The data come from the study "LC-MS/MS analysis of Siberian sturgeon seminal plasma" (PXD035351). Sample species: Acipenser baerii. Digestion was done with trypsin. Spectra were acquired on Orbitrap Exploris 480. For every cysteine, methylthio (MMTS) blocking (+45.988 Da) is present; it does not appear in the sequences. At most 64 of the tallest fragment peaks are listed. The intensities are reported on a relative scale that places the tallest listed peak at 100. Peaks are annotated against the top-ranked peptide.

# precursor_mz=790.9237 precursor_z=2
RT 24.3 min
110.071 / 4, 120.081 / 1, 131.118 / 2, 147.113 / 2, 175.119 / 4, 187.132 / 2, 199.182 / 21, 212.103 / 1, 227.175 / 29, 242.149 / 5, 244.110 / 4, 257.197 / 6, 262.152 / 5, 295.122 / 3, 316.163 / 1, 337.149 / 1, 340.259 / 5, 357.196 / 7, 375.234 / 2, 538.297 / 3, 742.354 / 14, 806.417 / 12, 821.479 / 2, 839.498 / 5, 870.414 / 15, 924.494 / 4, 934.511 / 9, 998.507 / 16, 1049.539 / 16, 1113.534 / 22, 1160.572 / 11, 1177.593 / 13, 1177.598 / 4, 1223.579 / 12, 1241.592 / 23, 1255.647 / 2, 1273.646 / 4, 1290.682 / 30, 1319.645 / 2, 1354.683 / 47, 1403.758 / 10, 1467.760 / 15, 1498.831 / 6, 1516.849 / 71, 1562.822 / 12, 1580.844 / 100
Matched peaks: 175.119 -> y1+, 262.152 -> y2+, 375.234 -> y3+, 538.297 -> y4+, 742.354 -> y6+, 870.414 -> y7+, 998.507 -> y8+, 1113.534 -> y9+, 1241.592 -> y10+, 1354.683 -> y11+, 1467.760 -> y12+, 227.175 -> b2+, 340.259 -> b3+, 839.498 -> b7+, 806.417 -> y7-CH4SO+, 934.511 -> y8-CH4SO+, 1049.539 -> y9-CH4SO+, 1177.593 -> y10-CH4SO+, 1223.579 -> y10-H2O+, 1290.682 -> y11-CH4SO+, 1403.758 -> y12-CH4SO+, 821.479 -> b7-H2O+, 199.182 -> a2+, 1580.844 -> precursor+, 242.149 -> internal LQ
Leading candidate: ILLQDKQGM(+15.99)YLSR - confident, 99%
Mods: oxidation on M9 | Formula: C69H117N19O21S | Calculated mass: 1579.8392 Da | Precursor mass error: -4.0 ppm | Intensity explained: 74% | Bond coverage: 11 of 12 | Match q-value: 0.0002 | Protein: Uncharacterized protein (EOD39_20582, A0A444UV08) | Position in protein: 70-82